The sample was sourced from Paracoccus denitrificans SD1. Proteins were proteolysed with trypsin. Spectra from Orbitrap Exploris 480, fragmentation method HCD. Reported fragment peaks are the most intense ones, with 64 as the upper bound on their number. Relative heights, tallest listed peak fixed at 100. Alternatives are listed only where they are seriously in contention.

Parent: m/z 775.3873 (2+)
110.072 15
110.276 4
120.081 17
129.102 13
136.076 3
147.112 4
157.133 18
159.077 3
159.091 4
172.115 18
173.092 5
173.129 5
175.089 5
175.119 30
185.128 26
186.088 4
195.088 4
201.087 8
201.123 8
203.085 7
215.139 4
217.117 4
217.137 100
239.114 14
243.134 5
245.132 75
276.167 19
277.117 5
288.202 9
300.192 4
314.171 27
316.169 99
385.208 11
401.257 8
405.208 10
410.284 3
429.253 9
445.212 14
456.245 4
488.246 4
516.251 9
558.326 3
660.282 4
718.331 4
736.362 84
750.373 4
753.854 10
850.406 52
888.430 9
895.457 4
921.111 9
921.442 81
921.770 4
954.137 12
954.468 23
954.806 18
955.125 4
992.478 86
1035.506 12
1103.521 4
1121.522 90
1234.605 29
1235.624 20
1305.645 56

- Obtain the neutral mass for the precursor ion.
  Multiplying (m/z − 1.00728) by 2 gives a neutral mass of 1548.760 Da.

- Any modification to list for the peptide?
  No, nothing to report.

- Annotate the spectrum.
  y(1) at 175.119 | y(2) at 276.167 | y(3) at 405.208 | y(6) at 736.362 | y(7) at 850.406 | y(8) at 921.442 | y(9) at 992.478 | y(10) at 1121.522 | y(11) at 1234.605 | y(12) at 1305.645 | b(2) at 245.132 | b(3) at 316.169 | b(4) at 429.253 | y(10)-18 at 1103.521 | a(2) at 217.137 | a(4) at 401.257 | internal IA-28 at 157.133 | internal EA-28 at 173.092 | internal IA at 185.128 | internal AN at 186.088 | internal EA at 201.087 | internal LE-28 at 215.139 | internal LE at 243.134 | internal ALE at 314.171 | internal ALEA at 385.208 | imm. Y at 136.076

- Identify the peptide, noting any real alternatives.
  #1 MIALEAANPAYETR (very high, 99%)